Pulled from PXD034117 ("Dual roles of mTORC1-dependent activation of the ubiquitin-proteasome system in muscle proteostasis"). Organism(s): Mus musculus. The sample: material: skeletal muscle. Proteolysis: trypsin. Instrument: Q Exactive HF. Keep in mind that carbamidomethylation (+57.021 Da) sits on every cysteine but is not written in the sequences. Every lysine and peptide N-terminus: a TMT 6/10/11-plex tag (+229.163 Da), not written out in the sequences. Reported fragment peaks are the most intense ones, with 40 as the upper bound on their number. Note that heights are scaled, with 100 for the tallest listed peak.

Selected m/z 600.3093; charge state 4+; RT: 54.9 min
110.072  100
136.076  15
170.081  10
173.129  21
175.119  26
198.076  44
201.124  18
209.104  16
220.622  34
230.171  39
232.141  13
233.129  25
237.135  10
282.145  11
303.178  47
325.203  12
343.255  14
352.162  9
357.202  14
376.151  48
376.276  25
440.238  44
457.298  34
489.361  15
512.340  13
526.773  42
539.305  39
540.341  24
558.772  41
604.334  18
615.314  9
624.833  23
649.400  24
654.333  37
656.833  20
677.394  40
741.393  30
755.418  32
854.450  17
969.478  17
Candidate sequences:
* LNM[Oxidation]HPYDLTVDSLDVHAGR - high
PTMs: oxidation on M3
Chemical formula: C101[13C]4H165N28[15N]O33S
Calculated monoisotopic mass: 2397.1950 Da
Source protein: AMP deaminase 1 (Ampd1, Q3V1D3)
Protein positions: 346-364
Measured neutral mass: 2397.208 Da
Stretches of unproven order: P5-D7, T9-V10, S12-L13
Marked peaks:
110.072  Imm-H
376.151  internal PYD
303.178  y3
440.238  y4
558.772  b7++
677.394  b4-CH4SO
539.305  y5
230.171  cleaved tag
654.333  y6
220.622  y4++
457.298  b2
741.393  b4
175.119  y1
173.129  internal TV-CO
656.833  b9-H2O++
201.124  internal TV
604.334  b3
969.478  y9
854.450  y8
209.104  internal HA
136.076  Imm-Y
343.255  b1
232.141  y2
237.135  internal VH
615.314  b8++
352.162  internal DVH